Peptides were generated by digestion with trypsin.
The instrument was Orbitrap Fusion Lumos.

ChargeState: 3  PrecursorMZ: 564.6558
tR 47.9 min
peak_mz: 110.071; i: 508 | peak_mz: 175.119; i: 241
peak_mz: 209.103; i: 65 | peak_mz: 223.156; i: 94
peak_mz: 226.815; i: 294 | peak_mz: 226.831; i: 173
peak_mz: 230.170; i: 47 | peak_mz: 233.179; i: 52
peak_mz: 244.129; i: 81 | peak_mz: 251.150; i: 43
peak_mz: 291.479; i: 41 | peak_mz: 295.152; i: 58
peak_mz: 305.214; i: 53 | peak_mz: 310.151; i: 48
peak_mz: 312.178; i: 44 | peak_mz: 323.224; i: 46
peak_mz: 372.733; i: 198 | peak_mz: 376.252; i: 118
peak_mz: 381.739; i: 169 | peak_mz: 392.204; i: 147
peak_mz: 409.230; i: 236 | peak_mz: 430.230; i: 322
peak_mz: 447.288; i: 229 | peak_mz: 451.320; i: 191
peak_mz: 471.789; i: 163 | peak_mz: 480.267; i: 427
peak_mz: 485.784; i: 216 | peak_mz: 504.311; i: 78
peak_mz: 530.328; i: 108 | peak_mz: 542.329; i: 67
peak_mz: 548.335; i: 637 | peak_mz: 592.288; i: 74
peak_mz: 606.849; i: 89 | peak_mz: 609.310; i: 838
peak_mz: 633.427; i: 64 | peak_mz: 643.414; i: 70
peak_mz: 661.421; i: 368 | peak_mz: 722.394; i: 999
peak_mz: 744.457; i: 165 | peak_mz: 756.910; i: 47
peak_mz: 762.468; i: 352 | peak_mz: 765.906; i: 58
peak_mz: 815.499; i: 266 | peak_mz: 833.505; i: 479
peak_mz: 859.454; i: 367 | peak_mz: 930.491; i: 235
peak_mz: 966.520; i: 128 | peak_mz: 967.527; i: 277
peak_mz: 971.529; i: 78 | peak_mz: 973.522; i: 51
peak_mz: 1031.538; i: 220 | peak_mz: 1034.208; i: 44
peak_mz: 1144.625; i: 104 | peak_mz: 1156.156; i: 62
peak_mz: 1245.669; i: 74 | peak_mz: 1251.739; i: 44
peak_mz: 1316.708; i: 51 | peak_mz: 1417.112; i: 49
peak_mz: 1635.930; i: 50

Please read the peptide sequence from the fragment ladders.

The uncharged mass of the precursor at m/z 564.6558 (3+) is 1690.946 Da.

In the y series, reading runs from the C-terminus and begins at water plus a proton (19.018):
y1 175.119: +156.101 = R
y2 312.178: +137.059 = H
y3 409.230: +97.052 = P
y4 480.267: +71.037 = A
y5 609.310: +129.043 = E
y6 722.394: +113.084 = L/I
y7 859.454: +137.060 = H
y8 930.491: +71.037 = A
y9 1031.538: +101.047 = T
y10 1144.625: +113.087 = L/I
y11 1245.669: +101.044 = T
y12 1316.708: +71.039 = A
Gap from the last y ion to MH+: 375.24 = A with the terminal +304.21

b-ion series, N-terminus onward, starting at 1.007 (a proton):
b1 376.252: +375.245 = A with the terminal +304.21
b2 447.288: +71.036 = A
b3 548.335: +101.047 = T
b4 661.421: +113.086 = L/I
b5 762.468: +101.047 = T
b6 833.505: +71.037 = A

[TMTpro]-AATLTAHIEAPHR matches; calculated mass 1690.944 Da. The ladders do not distinguish L from I.

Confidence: 99%
Matched peaks:
722.394  y6+
609.310  y5+
548.335  b3+
110.071  imm. H
833.505  b6+
480.267  y4+
661.421  b4+
859.454  y7+
762.468  b5+
430.230  y7++
815.499  b6-H2O+
175.119  y1+
409.230  y3+
930.491  y8+
447.288  b2+
1031.538  y9+
485.784  b7++
744.457  b5-H2O+
392.204  y3-NH3+
376.252  b1+
530.328  b3-H2O+
1144.625  y10+
223.156  internal HI-CO
606.849  b9++
592.288  y5-NH3+
1245.669  y11+
643.414  b4-H2O+
542.329  b8++
209.103  internal AH
633.427  a4+
295.152  y2-NH3+
305.214  whole tag
1316.708  y12+
310.151  internal TAH
312.178  y2+
251.150  internal HI